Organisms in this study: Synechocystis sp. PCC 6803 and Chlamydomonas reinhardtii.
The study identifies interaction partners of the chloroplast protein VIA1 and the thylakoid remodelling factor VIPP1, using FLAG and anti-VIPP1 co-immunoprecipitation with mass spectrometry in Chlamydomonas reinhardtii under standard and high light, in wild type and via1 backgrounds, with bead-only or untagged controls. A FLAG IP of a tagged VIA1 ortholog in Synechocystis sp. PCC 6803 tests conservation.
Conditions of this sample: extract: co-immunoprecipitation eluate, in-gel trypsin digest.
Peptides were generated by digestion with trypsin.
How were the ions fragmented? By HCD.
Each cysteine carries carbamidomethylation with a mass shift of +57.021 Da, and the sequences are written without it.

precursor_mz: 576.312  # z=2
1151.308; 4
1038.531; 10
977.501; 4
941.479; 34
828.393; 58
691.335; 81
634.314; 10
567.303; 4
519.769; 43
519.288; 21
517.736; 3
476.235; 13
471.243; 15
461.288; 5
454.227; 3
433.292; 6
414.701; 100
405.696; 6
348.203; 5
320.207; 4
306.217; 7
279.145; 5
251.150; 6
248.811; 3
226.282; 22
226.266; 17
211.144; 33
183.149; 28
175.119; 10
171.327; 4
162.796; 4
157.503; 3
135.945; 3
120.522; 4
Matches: {"LPIHGDGTSVR": "near certain"}
Modified residues: none
Calculated monoisotopic mass: 1150.6095 Da
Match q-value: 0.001
Observed mass: 1150.609 Da
Termini: one end was not made by the enzyme
Annotated peaks:
| m/z | ion |
|---|---|
| 175.119 | y1 |
| 183.149 | a2 |
| 211.144 | b2 |
| 251.150 | int(IH) |
| 306.217 | b3-H2O |
| 348.203 | int(PIH) |
| 405.696 | y8-H2O++ |
| 414.701 | y8++ |
| 433.292 | a4 |
| 461.288 | b4 |
| 471.243 | y9++ |
| 519.288 | y5 |
| 519.769 | y10++ |
| 567.303 | prec-H2O++ |
| 634.314 | y6 |
| 691.335 | y7 |
| 828.393 | y8 |
| 941.479 | y9 |
| 977.501 | b10 |
| 1038.531 | y10 |